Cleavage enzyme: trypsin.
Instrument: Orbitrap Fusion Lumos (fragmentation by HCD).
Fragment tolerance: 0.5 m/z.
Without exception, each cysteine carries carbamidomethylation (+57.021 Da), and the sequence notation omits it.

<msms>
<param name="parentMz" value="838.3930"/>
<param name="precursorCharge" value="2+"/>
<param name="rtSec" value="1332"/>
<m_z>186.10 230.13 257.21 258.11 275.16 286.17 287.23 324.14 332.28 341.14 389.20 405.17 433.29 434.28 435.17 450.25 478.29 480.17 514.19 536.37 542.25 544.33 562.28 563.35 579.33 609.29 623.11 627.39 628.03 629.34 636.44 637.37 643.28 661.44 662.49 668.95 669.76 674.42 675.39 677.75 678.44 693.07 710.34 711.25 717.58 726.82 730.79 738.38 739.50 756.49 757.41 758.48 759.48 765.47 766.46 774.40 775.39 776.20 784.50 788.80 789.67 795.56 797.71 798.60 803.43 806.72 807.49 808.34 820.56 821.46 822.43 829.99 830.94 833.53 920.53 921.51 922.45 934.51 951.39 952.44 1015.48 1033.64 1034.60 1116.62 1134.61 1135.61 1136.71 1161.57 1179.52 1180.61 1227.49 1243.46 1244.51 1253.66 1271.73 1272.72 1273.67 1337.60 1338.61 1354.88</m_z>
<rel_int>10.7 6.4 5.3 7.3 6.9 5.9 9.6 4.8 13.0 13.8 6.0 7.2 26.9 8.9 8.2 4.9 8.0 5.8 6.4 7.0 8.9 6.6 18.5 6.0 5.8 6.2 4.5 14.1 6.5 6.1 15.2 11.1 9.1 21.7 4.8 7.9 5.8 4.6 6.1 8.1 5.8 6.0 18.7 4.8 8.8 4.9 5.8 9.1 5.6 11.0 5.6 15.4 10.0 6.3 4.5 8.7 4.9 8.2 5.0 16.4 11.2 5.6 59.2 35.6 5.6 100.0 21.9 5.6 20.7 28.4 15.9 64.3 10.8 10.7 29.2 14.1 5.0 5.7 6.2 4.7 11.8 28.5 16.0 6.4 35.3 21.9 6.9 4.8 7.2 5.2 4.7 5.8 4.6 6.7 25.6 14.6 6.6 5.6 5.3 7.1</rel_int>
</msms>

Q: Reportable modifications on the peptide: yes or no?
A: Yes, list oxidation on M3.

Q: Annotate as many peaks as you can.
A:
| m/z | ion |
|---|---|
| 275.16 | y2 +KK |
| 332.28 | y3 +G |
| 433.29 | y4 +T |
| 562.28 | y5 +E |
| 661.44 | y6 +V |
| 833.53 | y8 +GD |
| 920.53 | y9 +S |
| 1033.64 | y10 +I |
| 1134.61 | y11 +T |
| 1271.73 | y12 +H |
| 636.44 | y12^2 |
| 258.11 | b2 +CP |
| 405.17 | b3 +M(ox) |
| 542.25 | b4 +H |
| 643.28 | b5 +T |
| 1015.48 | b9 |
| 1243.46 | b11 +VE |
| 257.21 | y2-H2O |
| 544.33 | y5-H2O |
| 1116.62 | y11-H2O |
| 1253.66 | y12-H2O |
| 627.39 | y12-H2O^2 |
| 738.38 | b6-H2O |
| 230.13 | a2 |
| 514.19 | a4 |
| 756.49 | b6 or b14-H2O^2 |
| 758.48 | y7-H2O or y14^2 |
| 434.28 | y4 iso1 |
| 563.35 | y5 iso1 |
| 662.49 | y6 iso1 |
| 739.50 | b6-H2O iso1 |
| 921.51 | y9 iso1 |
| 1034.60 | y10 iso1 |
| 1135.61 | y11 iso1 |
| 1244.51 | b11 iso1 |
| 1272.72 | y12 iso1 |

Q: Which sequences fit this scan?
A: CPM(ox)HTISGDVETGKK (99%)

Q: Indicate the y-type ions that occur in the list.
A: y2, y3, y4, y5, y6, y8, y9, y10, y11 and y12.

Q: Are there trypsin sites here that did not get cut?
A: Missed after K14; count 1.

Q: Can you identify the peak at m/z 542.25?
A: Peak m/z 542.25 -> b4: the first 4 residues (CPMH), charge 1+.

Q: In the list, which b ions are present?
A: b2, b3, b4, b5, b9 and b11.